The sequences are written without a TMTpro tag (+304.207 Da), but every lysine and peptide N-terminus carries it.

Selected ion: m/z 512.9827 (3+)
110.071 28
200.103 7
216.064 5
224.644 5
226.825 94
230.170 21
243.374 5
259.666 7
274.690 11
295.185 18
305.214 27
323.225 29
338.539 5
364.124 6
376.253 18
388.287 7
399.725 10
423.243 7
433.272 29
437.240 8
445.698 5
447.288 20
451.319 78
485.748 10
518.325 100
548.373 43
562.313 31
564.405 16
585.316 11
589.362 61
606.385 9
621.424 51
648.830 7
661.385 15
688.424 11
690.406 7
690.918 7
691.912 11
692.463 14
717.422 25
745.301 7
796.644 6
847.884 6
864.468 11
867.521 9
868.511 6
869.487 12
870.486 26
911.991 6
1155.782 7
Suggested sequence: AAAAQQAGLK (very high, 99%)
Elemental formula: C55[13C]14H119N15[15N]4O19
Theoretical neutral mass: 1535.9281 Da
Share of listed intensity explained: 42%
Measured neutral mass: 1535.926 Da
Residues whose order the peaks leave open: none
Fragment matches:
- b3+, 518.325
- y1+, 451.319
- b4+, 589.362
- y3+, 621.424
- tag ion, 305.214
- b5+, 717.422
- b2+, 447.288
- b1+, 376.253
- y2+, 564.405
- y4+, 692.463

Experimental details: Protease for the digest: trypsin. The experiment used Orbitrap Fusion Lumos as its mass spectrometer.